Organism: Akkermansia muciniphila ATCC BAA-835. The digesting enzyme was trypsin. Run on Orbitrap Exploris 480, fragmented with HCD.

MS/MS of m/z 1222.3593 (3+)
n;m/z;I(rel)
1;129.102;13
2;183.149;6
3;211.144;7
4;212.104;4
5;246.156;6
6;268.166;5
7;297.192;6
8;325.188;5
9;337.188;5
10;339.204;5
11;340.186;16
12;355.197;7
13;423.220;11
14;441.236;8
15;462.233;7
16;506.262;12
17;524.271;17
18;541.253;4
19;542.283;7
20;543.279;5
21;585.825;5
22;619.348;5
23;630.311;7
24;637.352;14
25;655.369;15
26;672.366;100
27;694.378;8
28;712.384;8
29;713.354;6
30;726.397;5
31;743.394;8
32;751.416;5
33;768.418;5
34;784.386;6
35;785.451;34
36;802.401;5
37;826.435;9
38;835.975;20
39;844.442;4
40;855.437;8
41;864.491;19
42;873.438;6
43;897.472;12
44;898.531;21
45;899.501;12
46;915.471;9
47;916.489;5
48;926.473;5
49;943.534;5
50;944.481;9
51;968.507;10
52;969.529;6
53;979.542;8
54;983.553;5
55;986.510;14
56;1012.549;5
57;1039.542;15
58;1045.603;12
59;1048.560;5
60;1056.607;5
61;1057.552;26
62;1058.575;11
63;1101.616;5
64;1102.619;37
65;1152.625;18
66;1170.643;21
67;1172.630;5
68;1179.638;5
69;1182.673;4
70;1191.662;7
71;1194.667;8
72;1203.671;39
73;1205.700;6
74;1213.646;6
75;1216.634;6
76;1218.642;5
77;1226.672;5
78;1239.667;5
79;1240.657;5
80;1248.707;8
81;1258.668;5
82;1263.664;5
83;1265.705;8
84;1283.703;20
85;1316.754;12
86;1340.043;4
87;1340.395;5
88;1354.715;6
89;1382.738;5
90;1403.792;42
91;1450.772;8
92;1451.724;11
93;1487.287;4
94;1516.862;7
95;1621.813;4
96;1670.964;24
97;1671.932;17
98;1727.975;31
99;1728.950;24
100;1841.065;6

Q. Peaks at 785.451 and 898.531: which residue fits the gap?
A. Between the peaks lies a gap of 113.080, matching leucine or isoleucine (L/I), for which the residue mass is 113.084.

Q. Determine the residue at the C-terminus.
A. That is arginine (R).

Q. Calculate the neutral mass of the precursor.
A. Neutral mass = 3 × (m/z − 1.00728) = 3664.056 Da.

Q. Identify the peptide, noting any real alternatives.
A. ISALTDAATAAALIPIETTIGPGISITGFLLPLSEAR
Match confidence: secure

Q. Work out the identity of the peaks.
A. 246.156 = y2, 462.233 = y4, 785.451 = y7, 898.531 = y8, 1045.603 = y9, 1102.619 = y10, 1203.671 = y11, 1316.754 = y12, 1403.792 = y13, 1516.862 = y14, 1670.964 = y16, 835.975 = y16(2+), 1727.975 = y17, 864.491 = y17(2+), 1841.065 = y18, 1191.662 = y23(2+), 672.366 = b7, 743.394 = b8, 844.442 = b9, 915.471 = b10, 986.510 = b11, 1057.552 = b12, 1170.643 = b13, 1283.703 = b14, 768.418 = y7-NH3, 1182.673 = y23-H2O(2+), 826.435 = b9-H2O, 897.472 = b10-H2O, 968.507 = b11-H2O, 1039.542 = b12-H2O, 1152.625 = b13-H2O, 1265.705 = b14-H2O, 183.149 = IP-CO internal, 211.144 = IP internal, 212.104 = GPG internal, 268.166 = IGP internal, 325.188 = IGPG internal, 340.186 = PIE internal, 355.197 = PGIS internal, 441.236 = PIET internal, 542.283 = PIETT internal, 655.369 = PIETTI internal